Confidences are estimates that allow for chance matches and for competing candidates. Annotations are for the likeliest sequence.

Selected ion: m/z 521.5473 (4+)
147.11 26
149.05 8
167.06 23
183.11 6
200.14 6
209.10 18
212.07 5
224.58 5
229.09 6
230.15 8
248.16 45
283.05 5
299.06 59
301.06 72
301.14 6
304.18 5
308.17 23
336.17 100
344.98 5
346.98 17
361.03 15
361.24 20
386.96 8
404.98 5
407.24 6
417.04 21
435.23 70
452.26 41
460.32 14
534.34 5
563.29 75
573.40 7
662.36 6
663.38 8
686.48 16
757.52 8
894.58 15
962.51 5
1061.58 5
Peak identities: 147.11 (y1), 209.10 (internal AH), 229.09 (internal NN), 230.15 (y2-H2O), 248.16 (y2), 308.17 (a3), 336.17 (b3), 361.24 (y3), 407.24 (a4), 435.23 (b4), 460.32 (y4), 563.29 (b5), 573.40 (y5), 662.36 (b6), 686.48 (y6), 757.52 (y7), 894.58 (y8)
Plausible peptides:
1. [+27.9949]-VAHVQVGNNLEHALLVLTK	probable, 90%
Modified residues: formylation on the N-terminus | Molecular formula: C93H155N27O27 | Precursor mass error: +0.7 ppm | Intensity explained: 58% | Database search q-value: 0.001 | From protein: Cyclic di-AMP receptor B (darB, O31698) | Protein positions: 24-42 | Protein's organism: Bacillus subtilis

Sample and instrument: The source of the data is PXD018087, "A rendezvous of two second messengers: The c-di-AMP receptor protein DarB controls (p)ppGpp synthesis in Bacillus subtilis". The sample was sourced from Bacillus subtilis subsp. subtilis str. 168. Sample details: strain: 168; material: affinity pull-down eluate; extract: SDS-PAGE gel band, in-gel trypsin digest. Proteins were digested with trypsin. Fragmentation mode: HCD.